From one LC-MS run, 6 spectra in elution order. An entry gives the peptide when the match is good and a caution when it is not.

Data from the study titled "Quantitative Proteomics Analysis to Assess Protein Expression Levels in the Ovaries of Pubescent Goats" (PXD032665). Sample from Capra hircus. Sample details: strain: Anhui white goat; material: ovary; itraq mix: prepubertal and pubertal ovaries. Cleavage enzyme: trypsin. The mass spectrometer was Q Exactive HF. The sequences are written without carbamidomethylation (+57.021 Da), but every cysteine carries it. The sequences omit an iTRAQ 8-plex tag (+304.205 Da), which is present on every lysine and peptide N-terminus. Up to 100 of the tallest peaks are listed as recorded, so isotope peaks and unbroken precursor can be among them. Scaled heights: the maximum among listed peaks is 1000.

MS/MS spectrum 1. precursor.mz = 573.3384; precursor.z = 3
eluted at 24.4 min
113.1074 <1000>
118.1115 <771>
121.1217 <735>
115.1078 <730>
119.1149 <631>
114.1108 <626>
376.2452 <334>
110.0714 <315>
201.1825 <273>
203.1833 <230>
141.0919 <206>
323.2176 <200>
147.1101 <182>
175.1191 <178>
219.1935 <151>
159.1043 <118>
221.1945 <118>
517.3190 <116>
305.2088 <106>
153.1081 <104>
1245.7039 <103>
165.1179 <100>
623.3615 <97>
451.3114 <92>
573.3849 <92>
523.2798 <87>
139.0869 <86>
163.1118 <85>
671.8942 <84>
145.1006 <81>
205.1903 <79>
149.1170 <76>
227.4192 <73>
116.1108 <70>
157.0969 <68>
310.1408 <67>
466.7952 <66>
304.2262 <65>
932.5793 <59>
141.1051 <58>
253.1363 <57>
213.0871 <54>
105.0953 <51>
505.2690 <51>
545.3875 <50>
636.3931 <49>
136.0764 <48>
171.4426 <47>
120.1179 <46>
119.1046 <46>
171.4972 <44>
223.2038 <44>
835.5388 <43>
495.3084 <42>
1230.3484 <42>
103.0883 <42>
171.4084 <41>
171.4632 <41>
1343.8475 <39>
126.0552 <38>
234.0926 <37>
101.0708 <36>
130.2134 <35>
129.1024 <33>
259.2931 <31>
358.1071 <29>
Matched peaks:
reporter: 113.1074
reporter: 114.1108
reporter: 115.1078
reporter: 116.1108
reporter: 118.1115
reporter: 119.1046
reporter: 119.1149
reporter: 120.1179
reporter: 121.1217
y1: 175.1191
int. PPD: 310.1408
b1: 376.2452
y5++: 466.7952
y6++: 517.3190
y8++: 623.3615
y9++: 671.8942
y4: 835.5388
y5: 932.5793
y8: 1245.7039
Potential peptides:
- APPDTPVKER, 85%
- none of these, 15%

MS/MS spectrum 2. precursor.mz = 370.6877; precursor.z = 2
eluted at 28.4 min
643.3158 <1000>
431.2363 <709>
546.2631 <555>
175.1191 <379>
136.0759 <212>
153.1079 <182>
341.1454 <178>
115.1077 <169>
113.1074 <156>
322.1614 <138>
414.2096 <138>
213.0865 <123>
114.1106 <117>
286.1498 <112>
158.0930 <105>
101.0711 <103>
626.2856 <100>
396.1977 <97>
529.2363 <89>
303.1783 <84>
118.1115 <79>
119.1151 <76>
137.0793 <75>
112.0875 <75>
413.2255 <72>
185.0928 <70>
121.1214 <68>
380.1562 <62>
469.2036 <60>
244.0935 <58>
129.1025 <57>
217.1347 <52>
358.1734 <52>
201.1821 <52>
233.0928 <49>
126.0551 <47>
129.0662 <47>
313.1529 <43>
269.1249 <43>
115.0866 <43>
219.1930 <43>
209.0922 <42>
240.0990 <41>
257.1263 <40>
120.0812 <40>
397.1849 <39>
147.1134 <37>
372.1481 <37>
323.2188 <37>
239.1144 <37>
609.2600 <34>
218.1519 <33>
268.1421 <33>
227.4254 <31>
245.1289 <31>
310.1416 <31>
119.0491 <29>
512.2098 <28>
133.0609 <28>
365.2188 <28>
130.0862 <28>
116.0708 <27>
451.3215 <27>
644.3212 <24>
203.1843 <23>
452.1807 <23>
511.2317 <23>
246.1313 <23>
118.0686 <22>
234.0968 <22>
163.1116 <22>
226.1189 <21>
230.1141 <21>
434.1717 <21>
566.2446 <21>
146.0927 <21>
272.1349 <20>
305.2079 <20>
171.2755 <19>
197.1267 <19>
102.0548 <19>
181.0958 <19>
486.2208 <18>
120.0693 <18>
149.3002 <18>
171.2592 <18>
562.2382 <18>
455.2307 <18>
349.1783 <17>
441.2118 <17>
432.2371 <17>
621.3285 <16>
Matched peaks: no ion series assigned
Potential peptides: none found

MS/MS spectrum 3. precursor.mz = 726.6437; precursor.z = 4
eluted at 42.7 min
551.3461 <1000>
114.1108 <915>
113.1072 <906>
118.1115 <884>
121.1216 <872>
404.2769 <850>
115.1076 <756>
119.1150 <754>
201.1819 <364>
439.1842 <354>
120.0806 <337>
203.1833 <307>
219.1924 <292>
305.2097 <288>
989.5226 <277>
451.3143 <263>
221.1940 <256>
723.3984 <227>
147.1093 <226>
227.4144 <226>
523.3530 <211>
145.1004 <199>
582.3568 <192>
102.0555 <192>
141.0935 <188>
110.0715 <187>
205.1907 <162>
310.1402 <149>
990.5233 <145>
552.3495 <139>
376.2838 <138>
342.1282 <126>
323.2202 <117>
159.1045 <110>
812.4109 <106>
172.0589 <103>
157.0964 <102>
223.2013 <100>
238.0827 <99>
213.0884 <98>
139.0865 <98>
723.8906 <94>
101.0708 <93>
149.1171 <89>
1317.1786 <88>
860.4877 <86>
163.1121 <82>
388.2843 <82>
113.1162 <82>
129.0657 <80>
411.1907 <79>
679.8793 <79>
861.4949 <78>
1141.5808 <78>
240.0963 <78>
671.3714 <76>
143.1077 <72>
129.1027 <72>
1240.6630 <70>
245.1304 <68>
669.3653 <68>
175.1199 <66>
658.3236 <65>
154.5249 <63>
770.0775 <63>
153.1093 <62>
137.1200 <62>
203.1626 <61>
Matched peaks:
imm(Q): 101.0708
imm(E): 102.0555
reporter: 113.1072
reporter: 113.1162
reporter: 114.1108
reporter: 115.1076
reporter: 118.1115
reporter: 119.1150
reporter: 121.1216
whole tag: 305.2097
int. PPD: 310.1402
int. PDE: 342.1282
a1: 376.2838
b1: 404.2769
int. PPDE: 439.1842
y1: 451.3143
a2: 523.3530
b2: 551.3461
b2 iso1: 552.3495
y2: 582.3568
y6-NH3++: 671.3714
y6++: 679.8793
y7++: 723.3984
y4: 812.4109
b5: 860.4877
b5 iso1: 861.4949
b6: 989.5226
b6 iso1: 990.5233
Potential peptides:
- VFPPDEIEQVSNKDDMK, 98%

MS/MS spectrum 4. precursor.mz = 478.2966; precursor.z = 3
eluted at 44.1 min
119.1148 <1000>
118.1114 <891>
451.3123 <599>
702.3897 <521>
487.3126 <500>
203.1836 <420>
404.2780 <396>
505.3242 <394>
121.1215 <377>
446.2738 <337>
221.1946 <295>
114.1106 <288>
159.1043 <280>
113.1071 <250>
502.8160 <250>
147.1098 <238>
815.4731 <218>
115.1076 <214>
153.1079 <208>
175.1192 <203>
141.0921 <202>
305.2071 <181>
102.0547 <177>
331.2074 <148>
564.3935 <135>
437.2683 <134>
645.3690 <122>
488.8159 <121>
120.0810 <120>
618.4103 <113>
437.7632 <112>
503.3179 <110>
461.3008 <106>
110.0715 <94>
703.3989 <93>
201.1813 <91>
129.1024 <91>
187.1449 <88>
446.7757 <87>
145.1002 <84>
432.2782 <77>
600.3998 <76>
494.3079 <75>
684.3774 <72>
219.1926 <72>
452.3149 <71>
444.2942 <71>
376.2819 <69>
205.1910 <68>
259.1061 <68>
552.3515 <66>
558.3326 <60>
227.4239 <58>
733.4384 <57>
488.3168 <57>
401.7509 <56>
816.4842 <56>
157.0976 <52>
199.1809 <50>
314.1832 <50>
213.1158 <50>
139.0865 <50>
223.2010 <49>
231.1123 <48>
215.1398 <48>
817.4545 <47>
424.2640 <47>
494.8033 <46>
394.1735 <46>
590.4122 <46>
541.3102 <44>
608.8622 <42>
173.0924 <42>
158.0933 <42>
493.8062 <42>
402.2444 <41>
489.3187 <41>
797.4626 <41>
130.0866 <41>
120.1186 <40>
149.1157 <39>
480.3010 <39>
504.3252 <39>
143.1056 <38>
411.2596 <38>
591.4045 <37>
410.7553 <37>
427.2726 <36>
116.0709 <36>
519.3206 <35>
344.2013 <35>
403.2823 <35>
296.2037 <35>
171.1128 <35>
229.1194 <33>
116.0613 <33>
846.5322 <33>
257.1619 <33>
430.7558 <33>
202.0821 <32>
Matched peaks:
reporter: 113.1071
reporter: 114.1106
reporter: 115.1076
reporter: 118.1114
reporter: 119.1148
reporter: 120.1186
reporter: 121.1215
y1-NH3: 158.0933
y1: 175.1192
y2-NH3: 257.1619
y3-NH3: 314.1832
y3: 331.2074
a1: 376.2819
b1: 404.2780
y4-NH3: 427.2726
y4: 444.2942
b2-H2O: 487.3126
b2-H2O iso1: 488.3168
b2: 505.3242
y5-NH3: 541.3102
y5: 558.3326
a3: 590.4122
b3-H2O: 600.3998
b3: 618.4103
y6: 645.3690
y7-H2O: 684.3774
y7: 702.3897
y7 iso1: 703.3989
y8-H2O: 797.4626
y8: 815.4731
Potential peptides:
- VTILGSNLGVR, 99%

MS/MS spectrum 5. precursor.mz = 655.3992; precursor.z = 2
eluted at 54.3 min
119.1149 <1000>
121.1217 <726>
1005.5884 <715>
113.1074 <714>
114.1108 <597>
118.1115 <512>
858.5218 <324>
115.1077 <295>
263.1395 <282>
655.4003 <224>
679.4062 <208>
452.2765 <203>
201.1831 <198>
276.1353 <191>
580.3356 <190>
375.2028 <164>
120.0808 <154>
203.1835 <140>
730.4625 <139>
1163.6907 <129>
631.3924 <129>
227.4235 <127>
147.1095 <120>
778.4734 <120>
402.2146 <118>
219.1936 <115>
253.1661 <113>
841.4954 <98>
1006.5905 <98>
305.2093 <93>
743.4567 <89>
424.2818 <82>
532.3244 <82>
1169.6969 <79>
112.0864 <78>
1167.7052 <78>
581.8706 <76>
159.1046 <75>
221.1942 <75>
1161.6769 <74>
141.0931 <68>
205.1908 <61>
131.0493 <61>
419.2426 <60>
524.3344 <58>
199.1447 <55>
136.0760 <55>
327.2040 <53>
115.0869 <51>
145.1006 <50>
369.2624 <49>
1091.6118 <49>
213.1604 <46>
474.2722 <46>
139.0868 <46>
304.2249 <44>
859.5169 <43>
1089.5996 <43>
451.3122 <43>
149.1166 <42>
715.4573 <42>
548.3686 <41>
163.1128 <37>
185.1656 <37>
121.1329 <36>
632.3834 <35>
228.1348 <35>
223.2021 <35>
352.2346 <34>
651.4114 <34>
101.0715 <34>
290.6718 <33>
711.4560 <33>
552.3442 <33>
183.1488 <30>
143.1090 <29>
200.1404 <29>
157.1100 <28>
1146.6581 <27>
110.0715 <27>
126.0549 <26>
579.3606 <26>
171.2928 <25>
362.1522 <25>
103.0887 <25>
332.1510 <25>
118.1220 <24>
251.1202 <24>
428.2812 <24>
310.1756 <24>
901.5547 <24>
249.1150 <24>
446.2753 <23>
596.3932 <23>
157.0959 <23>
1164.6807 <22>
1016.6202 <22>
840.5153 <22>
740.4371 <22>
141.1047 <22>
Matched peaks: no ion series assigned
Potential peptides: unknown

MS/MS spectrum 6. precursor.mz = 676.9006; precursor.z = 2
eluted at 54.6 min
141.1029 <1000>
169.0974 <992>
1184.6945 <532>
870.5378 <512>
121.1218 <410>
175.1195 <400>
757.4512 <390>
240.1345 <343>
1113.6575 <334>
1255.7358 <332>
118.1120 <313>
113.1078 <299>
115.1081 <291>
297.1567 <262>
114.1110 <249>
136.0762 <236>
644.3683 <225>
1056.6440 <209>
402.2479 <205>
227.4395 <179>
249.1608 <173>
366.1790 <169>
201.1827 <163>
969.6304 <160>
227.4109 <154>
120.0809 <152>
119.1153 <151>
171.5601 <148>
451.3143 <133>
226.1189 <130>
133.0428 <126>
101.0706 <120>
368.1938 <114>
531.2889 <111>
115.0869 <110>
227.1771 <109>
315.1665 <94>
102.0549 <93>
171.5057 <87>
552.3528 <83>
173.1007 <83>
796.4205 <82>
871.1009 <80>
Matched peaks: no ion series assigned
Potential peptides: unknown